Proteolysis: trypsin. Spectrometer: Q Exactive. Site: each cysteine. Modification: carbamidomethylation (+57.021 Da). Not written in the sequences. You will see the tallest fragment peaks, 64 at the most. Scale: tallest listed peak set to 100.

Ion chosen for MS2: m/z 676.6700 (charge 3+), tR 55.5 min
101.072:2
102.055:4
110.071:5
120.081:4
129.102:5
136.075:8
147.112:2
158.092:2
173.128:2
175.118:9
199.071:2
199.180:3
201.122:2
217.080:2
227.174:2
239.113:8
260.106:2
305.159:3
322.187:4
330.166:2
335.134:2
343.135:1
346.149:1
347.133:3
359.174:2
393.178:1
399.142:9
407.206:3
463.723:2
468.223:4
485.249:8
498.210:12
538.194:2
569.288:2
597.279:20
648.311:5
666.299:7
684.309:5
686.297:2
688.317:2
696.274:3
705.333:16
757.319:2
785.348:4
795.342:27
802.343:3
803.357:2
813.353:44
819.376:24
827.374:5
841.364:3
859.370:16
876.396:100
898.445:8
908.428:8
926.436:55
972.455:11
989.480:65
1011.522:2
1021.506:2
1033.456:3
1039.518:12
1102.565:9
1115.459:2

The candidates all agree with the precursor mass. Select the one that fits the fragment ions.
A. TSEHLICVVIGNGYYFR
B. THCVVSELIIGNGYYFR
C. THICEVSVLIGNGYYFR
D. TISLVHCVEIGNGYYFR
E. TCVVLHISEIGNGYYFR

B - THCVVSELIIGNGYYFR. Totals of matched b and y ions: 9 for A, 18 for B, 14 for C, 9 for D and 9 for E.

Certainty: high
Ion assignments: 175.118: y1; 322.187: y2; 485.249: y3; 648.311: y4; 705.333: y5; 819.376: y6; 876.396: y7; 989.480: y8; 1102.565: y9; 239.113: b2; 399.142: b3; 498.210: b4; 597.279: b5; 684.309: b6; 813.353: b7; 926.436: b8; 463.723: b8 2+; 1039.518: b9; 158.092: y1-NH3; 305.159: y2-NH3; 468.223: y3-NH3; 802.343: y6-NH3; 859.370: y7-NH3; 972.455: y8-NH3; 666.299: b6-H2O; 795.342: b7-H2O; 908.428: b8-H2O; 1021.506: b9-H2O; 569.288: a5; 898.445: a8; 1011.522: a9; 199.071: internal SE-H2O; 199.180: internal LI-CO; 217.080: internal SE; 227.174: internal LI; 260.106: internal CV; 330.166: internal SEL; 335.134: internal NGY; 359.174: internal CVV; 102.055: imm. E; 110.071: imm. H; 120.081: imm. F; 136.075: imm. Y